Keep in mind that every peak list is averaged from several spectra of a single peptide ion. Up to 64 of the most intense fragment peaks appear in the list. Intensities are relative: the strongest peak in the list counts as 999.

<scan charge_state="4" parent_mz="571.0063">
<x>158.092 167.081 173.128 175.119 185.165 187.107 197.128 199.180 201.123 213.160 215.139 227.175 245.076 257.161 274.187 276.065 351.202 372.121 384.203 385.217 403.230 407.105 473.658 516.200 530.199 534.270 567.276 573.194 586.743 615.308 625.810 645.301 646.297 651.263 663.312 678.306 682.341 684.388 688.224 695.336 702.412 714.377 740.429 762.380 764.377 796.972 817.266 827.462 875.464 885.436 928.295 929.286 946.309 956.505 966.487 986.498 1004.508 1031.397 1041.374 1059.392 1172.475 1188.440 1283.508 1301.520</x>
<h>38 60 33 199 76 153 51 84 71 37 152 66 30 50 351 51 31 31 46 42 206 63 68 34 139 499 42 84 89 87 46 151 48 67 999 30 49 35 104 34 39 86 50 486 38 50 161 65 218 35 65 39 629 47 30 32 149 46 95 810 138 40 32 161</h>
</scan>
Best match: [+57.0215]-CDMVDDE[+57.0215]ELLELVEMEVR
Probability: 0.20
Lower-ranked matches: [+57.0215]-CDMVDDEE[+57.0215]LLELVEMEVR, 0.20; [+57.0215]-CDMVD[+57.0215]DEELLELVEMEVR, 0.20; [+57.0215]-CDMVDD[+57.0215]EELLELVEMEVR, 0.20
These differ only in where the modification sits.
Marked peaks for the first candidate: y1-NH3 at 158.092, y1 at 175.119, int LV-CO at 185.165, int LL-CO at 199.180, int LV at 213.160, int LL at 227.175, y2-NH3 at 257.161, y2 at 274.187, b2 at 276.065, y3-H2O at 385.217, y3 at 403.230, b3 at 407.105, int VDDE[+57.0215] at 516.200, y4 at 534.270, y5-H2O at 645.301, y5-H2O 13C at 646.297, y5 at 663.312, y6 at 762.380, y7 at 875.464, y8-H2O at 986.498, y8 at 1004.508

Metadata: The sample originates from Escherichia coli. Frag. method: HCD.